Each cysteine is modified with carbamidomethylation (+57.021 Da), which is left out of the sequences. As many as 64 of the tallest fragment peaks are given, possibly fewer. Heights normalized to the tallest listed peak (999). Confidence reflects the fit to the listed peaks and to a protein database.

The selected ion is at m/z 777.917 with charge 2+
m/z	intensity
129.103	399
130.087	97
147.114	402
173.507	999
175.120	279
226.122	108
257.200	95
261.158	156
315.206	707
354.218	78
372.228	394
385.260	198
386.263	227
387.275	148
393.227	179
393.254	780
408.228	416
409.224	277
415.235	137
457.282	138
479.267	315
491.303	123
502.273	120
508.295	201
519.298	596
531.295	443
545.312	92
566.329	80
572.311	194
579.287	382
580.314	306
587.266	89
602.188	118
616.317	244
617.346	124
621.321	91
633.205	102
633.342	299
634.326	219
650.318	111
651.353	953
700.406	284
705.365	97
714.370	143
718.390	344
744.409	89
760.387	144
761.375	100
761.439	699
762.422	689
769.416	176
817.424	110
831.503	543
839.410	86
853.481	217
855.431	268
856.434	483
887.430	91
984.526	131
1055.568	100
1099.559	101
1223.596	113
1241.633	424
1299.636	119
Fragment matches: 147.114 is y(1) +K; 315.206 is y(3) +PA; 457.282 is y(5) +AA; 855.431 is y(9); 257.200 is b(2) +KK; 372.228 is b(3) +D; 572.311 is b(5) +EA; 700.406 is b(6) +K; 129.103 is y(1)-18; 130.087 is y(1)-17; 354.218 is b(3)-18; 1223.596 is b(12)-17
Peptide: KKDEAKPADDAAPAK
Confidence: 0.99
Modified residues: none; Monoisotopic mass: 1553.8049 Da; Intensity explained: 19%; Source protein: Elongation factor 1-gamma 2 (TEF4, P36008); Species: Saccharomyces cerevisiae; Residues whose order the peaks leave open: E4-A5, P7-D10, P13-A14

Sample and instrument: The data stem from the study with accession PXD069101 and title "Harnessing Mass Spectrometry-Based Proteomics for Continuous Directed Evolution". The sample was prepared from Saccharomyces cerevisiae. Proteolysis: trypsin. MS2 fragmentation method: HCD.